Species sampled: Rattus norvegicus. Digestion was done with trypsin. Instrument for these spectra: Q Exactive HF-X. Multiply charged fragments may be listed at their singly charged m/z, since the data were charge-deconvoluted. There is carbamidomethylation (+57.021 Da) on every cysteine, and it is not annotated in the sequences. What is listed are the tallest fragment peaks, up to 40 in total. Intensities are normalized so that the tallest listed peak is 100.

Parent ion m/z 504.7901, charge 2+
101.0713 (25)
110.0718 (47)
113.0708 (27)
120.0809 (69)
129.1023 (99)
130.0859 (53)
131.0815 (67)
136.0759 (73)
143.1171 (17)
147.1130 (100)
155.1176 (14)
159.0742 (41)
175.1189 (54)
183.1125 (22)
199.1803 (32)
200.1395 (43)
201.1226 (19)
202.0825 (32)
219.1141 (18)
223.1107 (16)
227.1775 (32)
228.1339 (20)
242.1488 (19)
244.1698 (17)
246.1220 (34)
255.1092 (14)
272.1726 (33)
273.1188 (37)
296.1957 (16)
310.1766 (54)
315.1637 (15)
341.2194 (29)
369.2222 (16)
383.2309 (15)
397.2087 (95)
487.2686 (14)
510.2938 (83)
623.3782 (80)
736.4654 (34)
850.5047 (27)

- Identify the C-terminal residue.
  K, that is, lysine.

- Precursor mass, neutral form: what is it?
  1007.566 Da; that is (m/z − 1.00728) times 2.

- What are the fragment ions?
  147.1130 y1 +K, 310.1766 y2 +Y, 397.2087 y3 +S, 510.2938 y4 +L, 623.3782 y5 +L, 736.4654 y6 +L, 850.5047 y7 +N, 159.0742 b2 +AS, 273.1188 b3 +N, 129.1023 y1-H2O, 130.0859 y1-NH3, 255.1092 b3-H2O, 131.0815 a2, 183.1125 LS-H2O internal, 199.1803 LL-CO internal, 200.1395 NL-CO internal, 201.1226 LS internal, 202.0825 SN internal, 227.1775 LL internal, 228.1339 NL internal, 341.2194 NLL internal, 136.0759 immonium Y

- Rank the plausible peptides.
  ASNLLLSYK
Confidence in the match: 99%

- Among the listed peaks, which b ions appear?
  b2 and b3.

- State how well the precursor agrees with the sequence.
  Using the theoretical m/z of 504.7898, one obtains an error of +0.5 ppm.